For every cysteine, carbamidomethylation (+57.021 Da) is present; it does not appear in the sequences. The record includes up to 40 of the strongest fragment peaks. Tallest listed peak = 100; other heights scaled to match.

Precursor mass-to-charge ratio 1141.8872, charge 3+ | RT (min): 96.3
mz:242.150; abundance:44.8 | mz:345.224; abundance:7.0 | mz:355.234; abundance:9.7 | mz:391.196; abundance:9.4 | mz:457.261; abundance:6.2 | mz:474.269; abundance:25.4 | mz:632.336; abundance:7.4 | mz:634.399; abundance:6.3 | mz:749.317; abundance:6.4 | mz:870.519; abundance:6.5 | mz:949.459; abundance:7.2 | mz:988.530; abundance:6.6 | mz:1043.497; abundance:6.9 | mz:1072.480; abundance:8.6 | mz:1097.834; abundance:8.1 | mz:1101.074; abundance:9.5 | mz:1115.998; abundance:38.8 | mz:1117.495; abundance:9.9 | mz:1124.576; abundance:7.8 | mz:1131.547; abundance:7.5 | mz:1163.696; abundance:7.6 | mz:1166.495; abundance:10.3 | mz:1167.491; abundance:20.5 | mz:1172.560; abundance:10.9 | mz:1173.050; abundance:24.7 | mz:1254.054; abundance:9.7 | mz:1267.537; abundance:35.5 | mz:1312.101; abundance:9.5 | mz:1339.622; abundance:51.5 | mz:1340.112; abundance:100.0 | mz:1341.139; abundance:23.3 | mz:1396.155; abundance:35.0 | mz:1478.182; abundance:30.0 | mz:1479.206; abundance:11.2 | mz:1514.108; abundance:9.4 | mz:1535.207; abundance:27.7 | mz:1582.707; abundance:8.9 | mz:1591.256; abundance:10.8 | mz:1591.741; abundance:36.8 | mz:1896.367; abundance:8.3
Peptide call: LQLNYLGNYIPRFWTFETGCTVCDEGLR with an M+1 precursor (low) / LQLNYLGN(deam)YIPRFWTFETGCTVCDEGLR (very low) / LQLN(deam)YLGNYIPRFWTFETGCTVCDEGLR (very low)
Peak labels (best match): 242.150 b2, 345.224 y3, 355.234 b3, 391.196 internal LNY, 474.269 y4, 632.336 b5, 749.317 y6, 949.459 y8, 1115.998 y18++, 1166.495 y10, 1167.491 y10 isotope, 1172.560 y19++, 1254.054 y20++, 1267.537 y11, 1339.622 y22++, 1396.155 y23++, 1582.707 y26-NH3++, 1591.256 y26++

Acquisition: This sample is of Homo sapiens origin. Conditions of this sample: strain: U2OS; treatment: hydroxyurea; time: 24 h; extract: His10-SUMO-2 conjugate purification (denaturing). Protease for the digest: trypsin. Precursor fragmentation: HCD.